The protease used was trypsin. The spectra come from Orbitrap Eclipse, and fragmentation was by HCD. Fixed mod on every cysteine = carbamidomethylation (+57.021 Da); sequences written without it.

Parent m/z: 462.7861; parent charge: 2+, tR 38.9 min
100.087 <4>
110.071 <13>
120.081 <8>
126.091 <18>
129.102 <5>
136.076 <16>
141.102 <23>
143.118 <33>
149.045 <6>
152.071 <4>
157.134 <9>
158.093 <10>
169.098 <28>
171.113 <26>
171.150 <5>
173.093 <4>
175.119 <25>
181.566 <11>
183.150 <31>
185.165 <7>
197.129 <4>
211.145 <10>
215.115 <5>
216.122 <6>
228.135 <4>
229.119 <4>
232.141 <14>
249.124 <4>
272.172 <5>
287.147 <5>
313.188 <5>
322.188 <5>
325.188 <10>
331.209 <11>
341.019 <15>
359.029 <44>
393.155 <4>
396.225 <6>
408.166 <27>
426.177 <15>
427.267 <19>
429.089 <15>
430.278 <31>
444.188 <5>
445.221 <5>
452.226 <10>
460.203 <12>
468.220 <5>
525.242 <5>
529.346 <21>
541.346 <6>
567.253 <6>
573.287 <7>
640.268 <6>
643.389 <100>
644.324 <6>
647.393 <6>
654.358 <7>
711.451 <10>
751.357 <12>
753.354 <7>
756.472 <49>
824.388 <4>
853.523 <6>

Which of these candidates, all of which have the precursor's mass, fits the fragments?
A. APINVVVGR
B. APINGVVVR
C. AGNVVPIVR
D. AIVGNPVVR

Answer: A
b and y ion matches: 11 for A, 8 for B, 3 for C and 3 for D.

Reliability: confident
Assignments: 643.389: y6 | 756.472: y7 | 430.278: y4 | 183.150: internal PI-CO | 169.098: b2 | 175.119: y1 | 141.102: a2 | 529.346: y5 | 427.267: y8²⁺ | 232.141: y2 | 331.209: y3 | 158.093: y1-NH3 | 211.145: internal PI | 325.188: internal PIN | 396.225: b4 | 853.523: y8 | 215.115: y2-NH3 | 313.188: internal NVV | 228.135: internal IN